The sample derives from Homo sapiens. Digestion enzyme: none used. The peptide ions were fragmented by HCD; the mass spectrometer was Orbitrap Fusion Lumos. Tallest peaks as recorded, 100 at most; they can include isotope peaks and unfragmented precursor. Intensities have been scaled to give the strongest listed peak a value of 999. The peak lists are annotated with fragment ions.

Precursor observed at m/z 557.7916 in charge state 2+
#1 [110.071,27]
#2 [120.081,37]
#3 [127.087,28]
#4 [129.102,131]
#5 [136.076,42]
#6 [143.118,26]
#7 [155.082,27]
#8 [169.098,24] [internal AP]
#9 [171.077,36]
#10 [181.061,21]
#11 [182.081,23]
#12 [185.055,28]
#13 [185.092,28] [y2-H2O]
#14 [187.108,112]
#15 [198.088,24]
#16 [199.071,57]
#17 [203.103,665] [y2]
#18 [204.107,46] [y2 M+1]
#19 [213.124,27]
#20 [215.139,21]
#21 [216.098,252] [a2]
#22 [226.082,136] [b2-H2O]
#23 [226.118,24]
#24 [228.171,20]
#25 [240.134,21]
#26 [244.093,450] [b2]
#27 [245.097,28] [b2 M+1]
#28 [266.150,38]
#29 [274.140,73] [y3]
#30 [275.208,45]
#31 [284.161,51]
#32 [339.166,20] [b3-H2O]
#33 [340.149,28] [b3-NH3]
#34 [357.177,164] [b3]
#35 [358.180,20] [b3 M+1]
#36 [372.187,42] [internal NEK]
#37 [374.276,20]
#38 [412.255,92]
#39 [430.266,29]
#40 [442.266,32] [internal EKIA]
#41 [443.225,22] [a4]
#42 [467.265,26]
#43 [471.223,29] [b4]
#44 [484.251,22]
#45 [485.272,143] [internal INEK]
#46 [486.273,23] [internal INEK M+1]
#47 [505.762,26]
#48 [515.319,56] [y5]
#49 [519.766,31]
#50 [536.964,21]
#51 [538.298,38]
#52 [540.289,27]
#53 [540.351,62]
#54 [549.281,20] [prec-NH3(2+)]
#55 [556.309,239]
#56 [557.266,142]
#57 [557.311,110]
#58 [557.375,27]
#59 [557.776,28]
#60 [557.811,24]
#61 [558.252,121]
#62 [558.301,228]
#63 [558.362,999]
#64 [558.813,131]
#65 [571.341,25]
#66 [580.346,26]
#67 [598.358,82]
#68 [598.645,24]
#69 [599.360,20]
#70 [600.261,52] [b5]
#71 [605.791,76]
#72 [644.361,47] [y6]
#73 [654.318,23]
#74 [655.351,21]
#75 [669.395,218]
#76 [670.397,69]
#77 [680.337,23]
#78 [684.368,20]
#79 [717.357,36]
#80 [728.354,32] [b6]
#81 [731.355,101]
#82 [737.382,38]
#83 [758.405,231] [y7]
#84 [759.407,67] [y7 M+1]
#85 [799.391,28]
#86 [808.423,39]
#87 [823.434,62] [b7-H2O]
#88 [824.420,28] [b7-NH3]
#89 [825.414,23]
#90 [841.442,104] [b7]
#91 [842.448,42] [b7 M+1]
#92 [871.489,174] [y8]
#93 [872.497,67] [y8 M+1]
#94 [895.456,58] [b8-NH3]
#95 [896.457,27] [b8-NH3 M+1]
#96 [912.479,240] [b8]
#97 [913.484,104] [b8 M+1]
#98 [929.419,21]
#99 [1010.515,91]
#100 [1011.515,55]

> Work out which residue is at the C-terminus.
Serine [S].

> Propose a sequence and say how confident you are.
- NEINEKIAPS (prob. 0.99)

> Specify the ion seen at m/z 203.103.
Ion: y2. m/z: 203.103. Corresponds to the last 2 residues (PS), charge 1+.

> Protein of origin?
Carbamoyl-phosphate synthase [ammonia], mitochondrial (CPS1, P31327), residues 555 to 564.

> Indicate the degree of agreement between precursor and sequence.
Computed m/z 557.7906, giving +1.8 ppm error.